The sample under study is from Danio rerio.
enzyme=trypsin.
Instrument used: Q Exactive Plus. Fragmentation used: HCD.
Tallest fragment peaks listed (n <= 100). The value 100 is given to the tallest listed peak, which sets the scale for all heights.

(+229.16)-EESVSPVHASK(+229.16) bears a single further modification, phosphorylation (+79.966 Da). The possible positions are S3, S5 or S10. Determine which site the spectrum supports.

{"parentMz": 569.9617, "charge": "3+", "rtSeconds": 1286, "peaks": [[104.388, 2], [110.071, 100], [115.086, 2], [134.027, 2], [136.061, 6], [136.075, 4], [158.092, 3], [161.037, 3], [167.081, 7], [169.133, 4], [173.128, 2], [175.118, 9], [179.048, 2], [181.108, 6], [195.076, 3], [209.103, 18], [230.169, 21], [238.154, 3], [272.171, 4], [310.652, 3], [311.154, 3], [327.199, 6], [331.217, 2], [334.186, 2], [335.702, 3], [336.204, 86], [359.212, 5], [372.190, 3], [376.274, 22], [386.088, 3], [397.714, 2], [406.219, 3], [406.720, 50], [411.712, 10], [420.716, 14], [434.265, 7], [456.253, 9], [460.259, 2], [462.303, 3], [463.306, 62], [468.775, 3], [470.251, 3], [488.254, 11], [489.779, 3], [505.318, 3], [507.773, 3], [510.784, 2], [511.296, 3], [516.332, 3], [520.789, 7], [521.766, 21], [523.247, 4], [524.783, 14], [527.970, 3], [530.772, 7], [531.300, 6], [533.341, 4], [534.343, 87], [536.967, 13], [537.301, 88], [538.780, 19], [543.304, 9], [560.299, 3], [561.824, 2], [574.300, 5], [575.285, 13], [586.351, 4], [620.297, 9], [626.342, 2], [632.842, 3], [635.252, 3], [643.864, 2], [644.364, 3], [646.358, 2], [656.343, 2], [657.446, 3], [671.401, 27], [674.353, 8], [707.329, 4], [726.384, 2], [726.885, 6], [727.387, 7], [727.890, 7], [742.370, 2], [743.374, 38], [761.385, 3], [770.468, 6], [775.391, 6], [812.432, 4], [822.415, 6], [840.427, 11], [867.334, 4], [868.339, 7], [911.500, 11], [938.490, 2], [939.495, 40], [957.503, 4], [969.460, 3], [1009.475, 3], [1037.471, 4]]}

It sits on S5: (+229.16)-EESVS(+79.97)PVHASK(+229.16). The assignment to S5 agrees with b3 at 575.285 and b4 at 674.353, while the assignment to S3 does not. The modification must be on S5, not on S10, to fit y4++ at 336.204, y2 at 463.306 and y3 at 534.343.

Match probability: 99%
Assigned peaks: 110.07 (Imm-H), 537.30 (p-H3PO4+++), 534.34 (y3), 336.20 (y4++), 463.31 (y2), 939.50 (b7-H3PO4), 743.37 (b5-H3PO4), 671.40 (y4), 376.27 (y1), 230.17 (whole tag), 538.78 (b8-H3PO4++), 209.10 (internal-HA), 575.29 (b3), 840.43 (b6-H3PO4), 488.25 (b2), 674.35 (b4), 434.27 (y6++), 181.11 (internal-HA-CO), 327.20 (y4-H2O++), 770.47 (y5), 359.21 (b1), 574.30 (b9-H3PO4++), 1037.47 (b7), 468.78 (y7-H3PO4++), 1009.48 (a7), 516.33 (y3-H2O), 646.36 (a4), 626.34 (y10-H3PO4++), 561.82 (y9-H3PO4++), 331.22 (a1), 334.19 (internal-PVH), 656.34 (b4-H2O), 460.26 (a2)